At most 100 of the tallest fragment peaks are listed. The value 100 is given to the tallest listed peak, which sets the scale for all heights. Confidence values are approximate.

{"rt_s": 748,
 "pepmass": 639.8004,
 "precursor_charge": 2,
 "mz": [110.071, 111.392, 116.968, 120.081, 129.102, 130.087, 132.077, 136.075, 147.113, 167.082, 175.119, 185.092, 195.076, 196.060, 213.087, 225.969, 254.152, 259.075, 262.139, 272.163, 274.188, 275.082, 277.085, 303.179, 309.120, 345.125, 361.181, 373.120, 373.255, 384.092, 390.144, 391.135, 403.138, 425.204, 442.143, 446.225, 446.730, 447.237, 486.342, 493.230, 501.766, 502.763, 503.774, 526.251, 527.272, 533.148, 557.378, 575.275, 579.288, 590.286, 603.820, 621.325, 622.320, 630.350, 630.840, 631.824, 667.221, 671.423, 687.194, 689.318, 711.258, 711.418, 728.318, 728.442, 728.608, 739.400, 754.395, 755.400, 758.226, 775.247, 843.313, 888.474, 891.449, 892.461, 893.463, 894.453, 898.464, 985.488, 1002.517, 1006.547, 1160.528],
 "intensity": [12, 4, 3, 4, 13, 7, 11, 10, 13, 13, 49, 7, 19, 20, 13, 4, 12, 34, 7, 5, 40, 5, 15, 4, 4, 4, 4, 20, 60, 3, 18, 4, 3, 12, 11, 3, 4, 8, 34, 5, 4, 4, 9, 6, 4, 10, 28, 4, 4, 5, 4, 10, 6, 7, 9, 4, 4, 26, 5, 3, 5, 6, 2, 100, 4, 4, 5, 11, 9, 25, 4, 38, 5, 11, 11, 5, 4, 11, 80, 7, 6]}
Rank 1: EM[Oxidation]NC[Carbamidomethyl]GNAIVVR - 99%
PTMs: oxidation on M2 and carbamidomethylation on C4; Formula: C50H87N17O18S2; Monoisotopic mass: 1277.5856 Da; Backbone bonds with an ion: 10 of 10; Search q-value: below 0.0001
Peak assignments: [(175.12, "y(1)"), (213.09, "b(2)-64"), (259.08, "b(2)-18"), (274.19, "y(2)"), (275.08, "internal-NC[Carbamidomethyl]"), (277.09, "b(2)"), (373.12, "b(3)-18"), (373.26, "y(3)"), (403.14, "internal-C[Carbamidomethyl]GNA"), (486.34, "y(4)"), (501.77, "y(9)^2"), (533.15, "b(4)-18"), (557.38, "y(5)"), (575.28, "y(10)^2"), (671.42, "y(6)"), (711.42, "y(7)-17"), (728.44, "y(7)"), (775.25, "b(7)-18"), (888.47, "y(8)"), (985.49, "y(9)-17"), (1002.52, "y(9)")]

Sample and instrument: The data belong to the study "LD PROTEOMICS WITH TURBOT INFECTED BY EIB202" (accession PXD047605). Sample: Scophthalmus maximus. Experimental condition: material: liver lipid droplets; time: 48 hours post-injection; treatment: PBS injection (control). Proteins were digested with trypsin. The instrument was Q Exactive HF, and the fragmentation method was HCD.